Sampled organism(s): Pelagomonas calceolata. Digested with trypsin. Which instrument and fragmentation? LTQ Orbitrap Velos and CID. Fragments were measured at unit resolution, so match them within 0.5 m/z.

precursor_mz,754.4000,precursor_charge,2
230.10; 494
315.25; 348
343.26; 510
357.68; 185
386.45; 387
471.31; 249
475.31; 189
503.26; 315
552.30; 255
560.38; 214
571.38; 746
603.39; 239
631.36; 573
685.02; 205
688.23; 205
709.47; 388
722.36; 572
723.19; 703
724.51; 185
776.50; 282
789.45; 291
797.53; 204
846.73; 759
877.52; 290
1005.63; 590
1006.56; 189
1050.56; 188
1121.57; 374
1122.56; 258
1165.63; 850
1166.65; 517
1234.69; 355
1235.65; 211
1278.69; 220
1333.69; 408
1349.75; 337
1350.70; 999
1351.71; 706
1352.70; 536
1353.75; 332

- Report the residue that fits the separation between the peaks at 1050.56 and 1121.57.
  The distance between the peaks is 71.01, which fits the residue mass of alanine (A), 71.04.

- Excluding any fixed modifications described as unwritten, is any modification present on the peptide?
  Yes, it carries a TMT 6/10/11-plex tag on the N-terminus, carbamidomethylation on C2 and carbamidomethylation on C7.

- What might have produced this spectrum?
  {"(+229.16)-LC(+57.02)GATGC(+57.02)TALVR": 0.99}

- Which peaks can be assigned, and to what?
  315.25: a1, 343.26: b1, 475.31: a2, 503.26: b2 or y10^2, 560.38: b3, 603.39: a4, 631.36: b4, 776.50: y7, 789.45: b6, 877.52: y8, 1005.63: y10, 1006.56: y10 M+1, 1050.56: b8, 1121.57: b9, 1122.56: b9 M+1, 1165.63: y11, 1166.65: y11 M+1, 1234.69: b10, 1235.65: b10 M+1, 1333.69: b11

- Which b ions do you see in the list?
  b1, b3, b4, b6, b8, b9, b10 and b11.